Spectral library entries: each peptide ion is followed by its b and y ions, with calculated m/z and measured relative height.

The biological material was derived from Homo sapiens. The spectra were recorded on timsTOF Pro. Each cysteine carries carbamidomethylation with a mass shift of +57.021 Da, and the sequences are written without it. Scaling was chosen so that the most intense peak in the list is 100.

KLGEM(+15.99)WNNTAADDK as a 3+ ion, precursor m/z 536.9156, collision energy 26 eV
242.186 ... 48 <b2+>
262.140 ... 31 <y2+>
299.208 ... 55 <b3+>
310.648 ... 76 <y6++>
377.167 ... 100 <y3+>
428.250 ... 45 <b4+>
448.204 ... 83 <y4+>
495.229 ... 61 <b8++>
519.241 ... 88 <y5+>
545.753 ... 63 <b9++>
575.286 ... 21 <b5+>
620.289 ... 88 <y6+>
734.332 ... 40 <y7+>
761.365 ... 9 <b6+>
848.374 ... 48 <y8+>
875.408 ... 47 <b7+>
989.451 ... 50 <b8+>
1034.454 ... 32 <y9+>
1090.499 ... 33 <b9+>

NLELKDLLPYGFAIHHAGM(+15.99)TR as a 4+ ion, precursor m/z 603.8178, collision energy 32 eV
228.134 ... 19 <b2+>
276.167 ... 22 <y2+>
344.663 ... 18 <y6++>
357.177 ... 27 <b3+>
413.193 ... 36 <y7++>
423.202 ... 20 <y3+>
469.735 ... 29 <y8++>
470.261 ... 27 <b4+>
480.223 ... 19 <y4+>
505.253 ... 38 <y9++>
551.261 ... 37 <y5+>
578.788 ... 35 <y10++>
598.356 ... 20 <b5+>
600.337 ... 22 <b10++>
607.298 ... 57 <y11++>
688.320 ... 67 <y6+>
688.830 ... 73 <y12++>
713.383 ... 90 <b6+>
737.356 ... 62 <y13++>
793.898 ... 36 <y14++>
825.378 ... 22 <y7+>
826.467 ... 100 <b7+>
850.440 ... 5 <y15++>
907.954 ... 50 <y16++>
938.463 ... 24 <y8+>
939.551 ... 33 <b8+>
972.001 ... 25 <y17++>
995.531 ... 27 <b18++>
1009.500 ... 18 <y9+>
1149.607 ... 5 <y20++>
1213.589 ... 17 <y11+>

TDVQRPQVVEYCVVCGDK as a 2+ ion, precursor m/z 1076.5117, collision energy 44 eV
479.192 ... 57 <y4+>
578.260 ... 81 <y5+>
600.310 ... 51 <b5+>
837.359 ... 100 <y7+>
1000.423 ... 16 <y8+>
1023.558 ... 34 <b9+>
1129.465 ... 31 <y9+>
1152.601 ... 16 <b10+>
1475.695 ... 73 <b12+>

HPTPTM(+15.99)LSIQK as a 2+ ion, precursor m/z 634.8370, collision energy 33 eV
235.119 ... 100 <b2+>
275.171 ... 68 <y2+>
336.167 ... 45 <b3+>
388.255 ... 24 <y3+>
475.287 ... 49 <y4+>
534.267 ... 7 <b5+>
588.372 ... 28 <y5+>
681.302 ... 36 <b6+>
735.407 ... 33 <y6+>
794.387 ... 20 <b7+>
836.455 ... 15 <y7+>
881.419 ... 91 <b8+>
933.507 ... 49 <y8+>
994.503 ... 45 <b9+>
1034.555 ... 51 <y9+>
1122.561 ... 39 <b10+>
1131.608 ... 21 <y10+>

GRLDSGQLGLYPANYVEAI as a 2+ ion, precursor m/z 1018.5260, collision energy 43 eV
327.214 ... 100 <b3+>
431.250 ... 48 <y4+>
442.241 ... 12 <b4+>
529.273 ... 65 <b5+>
586.294 ... 43 <b6+>
594.313 ... 43 <y5+>
708.356 ... 42 <y6+>
714.353 ... 24 <b7+>
827.437 ... 19 <b8+>
876.446 ... 92 <y8+>
884.458 ... 38 <b9+>
997.543 ... 54 <b10+>
1039.510 ... 45 <y9+>
1160.606 ... 81 <b11+>
1322.699 ... 21 <y12+>
1328.696 ... 10 <b13+>
1442.739 ... 43 <b14+>

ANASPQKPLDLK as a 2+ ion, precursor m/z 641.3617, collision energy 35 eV
260.197 ... 49 <y2+>
344.156 ... 43 <b4+>
569.268 ... 48 <b6+>
585.361 ... 100 <y5+>
697.363 ... 37 <b7+>
713.456 ... 15 <y6+>
841.514 ... 74 <y7+>
938.567 ... 35 <y8+>
1022.527 ... 34 <b10+>
1096.636 ... 26 <y10+>

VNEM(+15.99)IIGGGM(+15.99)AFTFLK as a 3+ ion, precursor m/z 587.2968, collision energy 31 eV
260.197 ... 58 <y2+>
343.161 ... 100 <b3+>
407.265 ... 80 <y3+>
490.197 ... 100 <b4+>
508.313 ... 81 <y4+>
603.281 ... 45 <b5+>
655.381 ... 16 <y5+>
716.365 ... 46 <b6+>
726.419 ... 65 <y6+>
873.454 ... 59 <y7+>
1044.518 ... 57 <y10+>

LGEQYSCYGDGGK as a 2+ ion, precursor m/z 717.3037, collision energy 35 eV
261.156 ... 46 <y3+>
300.155 ... 33 <b3+>
376.183 ... 43 <y4+>
428.214 ... 18 <b4+>
433.204 ... 76 <y5+>
591.277 ... 26 <b5+>
596.267 ... 80 <y6+>
678.309 ... 7 <b6+>
756.298 ... 100 <y7+>
838.340 ... 23 <b7+>
843.330 ... 59 <y8+>
1001.403 ... 26 <b8+>
1006.393 ... 17 <y9+>
1134.452 ... 14 <y10+>
1173.452 ... 39 <b10+>
1263.495 ... 28 <y11+>
1320.516 ... 27 <y12+>

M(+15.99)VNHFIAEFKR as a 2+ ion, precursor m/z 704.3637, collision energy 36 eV
247.111 ... 27 <b2+>
361.154 ... 91 <b3+>
450.282 ... 89 <y3+>
498.213 ... 91 <b4+>
579.325 ... 77 <y4+>
645.281 ... 64 <b5+>
650.362 ... 68 <y5+>
758.365 ... 67 <b6+>
763.446 ... 100 <y6+>
910.515 ... 84 <y7+>
958.445 ... 66 <b8+>
1047.573 ... 62 <y8+>
1161.616 ... 52 <y9+>
1233.609 ... 50 <b10+>

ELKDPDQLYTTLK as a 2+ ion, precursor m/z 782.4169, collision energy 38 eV
260.197 ... 32 <y2+>
361.245 ... 22 <y3+>
371.229 ... 50 <b3+>
462.292 ... 77 <y4+>
486.256 ... 100 <b4+>
583.309 ... 34 <b5+>
625.356 ... 47 <y5+>
698.336 ... 18 <b6+>
738.440 ... 23 <y6+>
826.394 ... 21 <b7+>
866.498 ... 20 <y7+>
939.478 ... 32 <b8+>
981.525 ... 7 <y8+>
1078.578 ... 39 <y9+>
1102.542 ... 31 <b9+>
1193.605 ... 55 <y10+>
1203.589 ... 18 <b10+>
1321.700 ... 21 <y11+>

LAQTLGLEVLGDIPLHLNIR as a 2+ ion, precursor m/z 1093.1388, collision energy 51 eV
313.187 ... 67 <b3+>
402.246 ... 69 <y3+>
414.235 ... 64 <b4+>
515.330 ... 76 <y4+>
527.319 ... 66 <b5+>
584.340 ... 61 <b6+>
652.389 ... 66 <y5+>
697.424 ... 58 <b7+>
765.473 ... 25 <y6+>
826.467 ... 100 <b8+>
862.526 ... 80 <y7+>
925.535 ... 12 <b9+>
975.610 ... 53 <y8+>
1038.619 ... 36 <b10+>
1090.637 ... 47 <y9+>
1095.641 ... 39 <b11+>
1147.658 ... 40 <y10+>
1260.742 ... 55 <y11+>
1323.752 ... 49 <b13+>
1359.811 ... 83 <y12+>
1488.853 ... 40 <y13+>
1670.948 ... 24 <b16+>

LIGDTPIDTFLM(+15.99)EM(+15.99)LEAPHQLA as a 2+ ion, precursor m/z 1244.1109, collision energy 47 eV
227.175 ... 41 <b2+>
399.224 ... 45 <b4+>
468.257 ... 65 <y4+>
500.271 ... 28 <b5+>
565.309 ... 100 <y5+>
597.324 ... 38 <b6+>
636.346 ... 31 <y6+>
710.408 ... 43 <b7+>
765.389 ... 53 <y7+>
825.435 ... 21 <b8+>
878.473 ... 24 <y8+>
926.483 ... 25 <b9+>
1025.508 ... 10 <y9+>
1154.551 ... 14 <y10+>
1333.671 ... 50 <b12+>